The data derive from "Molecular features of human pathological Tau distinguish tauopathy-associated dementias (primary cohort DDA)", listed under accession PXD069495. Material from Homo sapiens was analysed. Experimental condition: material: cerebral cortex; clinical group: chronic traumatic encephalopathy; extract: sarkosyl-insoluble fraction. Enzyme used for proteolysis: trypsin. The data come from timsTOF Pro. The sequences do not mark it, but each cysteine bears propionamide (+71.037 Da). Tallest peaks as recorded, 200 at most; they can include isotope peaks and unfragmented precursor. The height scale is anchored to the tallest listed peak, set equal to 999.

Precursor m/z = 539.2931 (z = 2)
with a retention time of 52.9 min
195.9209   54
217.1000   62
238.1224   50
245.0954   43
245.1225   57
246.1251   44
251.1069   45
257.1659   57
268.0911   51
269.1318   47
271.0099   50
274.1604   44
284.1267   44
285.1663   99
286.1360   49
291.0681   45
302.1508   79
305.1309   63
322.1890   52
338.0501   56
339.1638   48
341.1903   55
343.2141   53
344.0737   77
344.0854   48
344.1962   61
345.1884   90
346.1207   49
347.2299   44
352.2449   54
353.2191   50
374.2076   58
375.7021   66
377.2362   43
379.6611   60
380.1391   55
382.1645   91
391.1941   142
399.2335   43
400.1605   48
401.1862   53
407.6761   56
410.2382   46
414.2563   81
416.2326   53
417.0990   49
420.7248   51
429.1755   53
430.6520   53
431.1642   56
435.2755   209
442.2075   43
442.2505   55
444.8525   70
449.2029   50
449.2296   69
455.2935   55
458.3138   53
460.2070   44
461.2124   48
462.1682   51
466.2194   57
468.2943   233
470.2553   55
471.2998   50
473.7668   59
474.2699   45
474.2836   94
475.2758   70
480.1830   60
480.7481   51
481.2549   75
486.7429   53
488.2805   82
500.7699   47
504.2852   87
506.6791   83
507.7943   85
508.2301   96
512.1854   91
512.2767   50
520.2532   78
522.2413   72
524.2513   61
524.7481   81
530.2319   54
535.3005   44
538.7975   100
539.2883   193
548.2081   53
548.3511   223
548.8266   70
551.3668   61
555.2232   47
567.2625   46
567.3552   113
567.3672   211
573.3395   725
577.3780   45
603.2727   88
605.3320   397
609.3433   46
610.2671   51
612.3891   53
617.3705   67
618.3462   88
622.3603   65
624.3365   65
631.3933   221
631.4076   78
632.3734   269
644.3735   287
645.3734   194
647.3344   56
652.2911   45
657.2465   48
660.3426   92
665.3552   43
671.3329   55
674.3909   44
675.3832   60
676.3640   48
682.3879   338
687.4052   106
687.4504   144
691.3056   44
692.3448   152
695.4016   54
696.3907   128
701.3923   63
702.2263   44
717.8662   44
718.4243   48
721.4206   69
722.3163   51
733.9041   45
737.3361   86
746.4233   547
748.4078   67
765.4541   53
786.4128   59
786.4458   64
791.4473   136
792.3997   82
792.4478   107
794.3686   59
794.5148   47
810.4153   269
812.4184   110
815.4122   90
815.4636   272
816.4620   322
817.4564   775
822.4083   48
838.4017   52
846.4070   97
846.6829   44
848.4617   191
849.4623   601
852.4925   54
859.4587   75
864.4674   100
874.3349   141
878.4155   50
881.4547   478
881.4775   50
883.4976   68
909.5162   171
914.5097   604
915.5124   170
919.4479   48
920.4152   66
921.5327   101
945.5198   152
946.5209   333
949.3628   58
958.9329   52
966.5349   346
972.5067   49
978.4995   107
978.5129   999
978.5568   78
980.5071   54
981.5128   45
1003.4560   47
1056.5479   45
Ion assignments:
* 978.5129 = y8
* 817.4564 = y7-CH4SO
* 914.5097 = y8-CH4SO
* 746.4233 = y6-CH4SO
* 881.4547 = y7
* 810.4153 = y6
* 548.3511 = y4
* 631.3933 = y5-CH4SO
* 435.2755 = y3
* 539.2883 = parent 2+
* 915.5124 = y8-CH4SO iso1
* 792.3997 = y6-H2O
* 530.2319 = b5
* 695.4016 = y5
* 480.7481 = y8-H2O 2+
Candidate sequences:
#1 VPADM(ox)IFLR (confidence 0.90)
Modified residues: oxidation on M5 | Chemical formula: C49H80N12O13S | Monoisotopic mass: 1076.5689 Da | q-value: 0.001 | From protein: Probable phospholipid-transporting ATPase IIA (ATP9A, O75110) | Residues: 169-177 | Taxon: Homo sapiens | Precursor neutral mass: 1076.572 Da